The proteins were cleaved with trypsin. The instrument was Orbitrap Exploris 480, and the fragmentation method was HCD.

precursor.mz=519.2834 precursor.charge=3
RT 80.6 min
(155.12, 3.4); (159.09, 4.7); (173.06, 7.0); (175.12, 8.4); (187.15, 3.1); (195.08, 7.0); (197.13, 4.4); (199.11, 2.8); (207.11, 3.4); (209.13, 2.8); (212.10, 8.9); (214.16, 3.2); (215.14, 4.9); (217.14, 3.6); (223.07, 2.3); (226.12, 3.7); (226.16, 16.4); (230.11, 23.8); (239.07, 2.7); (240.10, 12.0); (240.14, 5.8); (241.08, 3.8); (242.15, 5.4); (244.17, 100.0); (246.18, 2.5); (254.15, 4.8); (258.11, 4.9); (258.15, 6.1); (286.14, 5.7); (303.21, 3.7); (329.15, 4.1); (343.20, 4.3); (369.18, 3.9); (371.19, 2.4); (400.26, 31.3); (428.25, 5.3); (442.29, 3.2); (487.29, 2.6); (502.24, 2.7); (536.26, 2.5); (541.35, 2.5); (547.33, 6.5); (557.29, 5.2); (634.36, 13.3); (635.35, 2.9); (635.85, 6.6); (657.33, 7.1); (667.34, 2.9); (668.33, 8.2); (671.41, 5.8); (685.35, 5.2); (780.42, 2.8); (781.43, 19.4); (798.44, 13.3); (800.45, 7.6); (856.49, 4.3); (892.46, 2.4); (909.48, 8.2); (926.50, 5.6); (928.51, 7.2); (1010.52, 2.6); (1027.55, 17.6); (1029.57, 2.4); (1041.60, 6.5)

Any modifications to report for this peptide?
No, there is none to report.

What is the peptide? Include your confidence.
1. DGITQLQEALKDPK (99%)

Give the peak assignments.
* 244.17 = y2
* 487.29 = y4
* 671.41 = y6
* 800.45 = y7
* 928.51 = y8
* 1041.60 = y9
* 635.85 = y11^2
* 173.06 = b2
* 286.14 = b3
* 226.16 = y2-H2O
* 369.18 = b4-H2O
* 258.15 = a3
* 329.15 = int. QEA
* 343.20 = int. ITQ
* 428.25 = int. ALKD
Likely co-fragmented peptide: EQFSFPGVK, 2+, precursor 519.77. Ions: y2 246.18, b2 258.11, y3 303.21, y4 400.26, y5 547.33, y6 634.36, y7 781.43, y8 909.48